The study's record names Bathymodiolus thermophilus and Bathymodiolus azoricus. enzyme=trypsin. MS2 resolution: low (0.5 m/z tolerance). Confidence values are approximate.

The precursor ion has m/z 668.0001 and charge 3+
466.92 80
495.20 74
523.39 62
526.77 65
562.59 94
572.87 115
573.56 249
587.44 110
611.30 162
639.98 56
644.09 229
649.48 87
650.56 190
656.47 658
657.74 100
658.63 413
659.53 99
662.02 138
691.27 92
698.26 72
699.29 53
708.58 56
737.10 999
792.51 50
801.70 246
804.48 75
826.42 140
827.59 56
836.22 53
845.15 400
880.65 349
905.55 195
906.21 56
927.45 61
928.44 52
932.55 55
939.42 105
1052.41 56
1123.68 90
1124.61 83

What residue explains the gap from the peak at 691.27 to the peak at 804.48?
gap=113.21; residue=leucine or isoleucine (L/I); residue mass=113.08

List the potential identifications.
  QNASEGELQIQLSEKGDR (confidence 99%)

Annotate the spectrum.
523.39,y9++
526.77,b10-H2O++
644.09,y11++
656.47,b12++
662.02,precursor-H2O+++
691.27,y6
698.26,b7-H2O
708.58,y12++
737.10,y13++
792.51,y14-H2O++
801.70,y14++
804.48,y7
845.15,y15++
880.65,y16++
905.55,b17-H2O++
932.55,y8
939.42,b9-H2O

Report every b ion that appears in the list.
b12.

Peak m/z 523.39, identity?
The peak at m/z 523.39 comes from y9++, that is, the last 9 residues (IQLSEKGDR), charge 2+.

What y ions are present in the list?
y6, y7, y8, y9, y11, y12, y13, y14, y15 and y16.

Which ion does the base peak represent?
At m/z 737.10: y13++, corresponding to the last 13 residues (GELQIQLSEKGDR), charge 2+.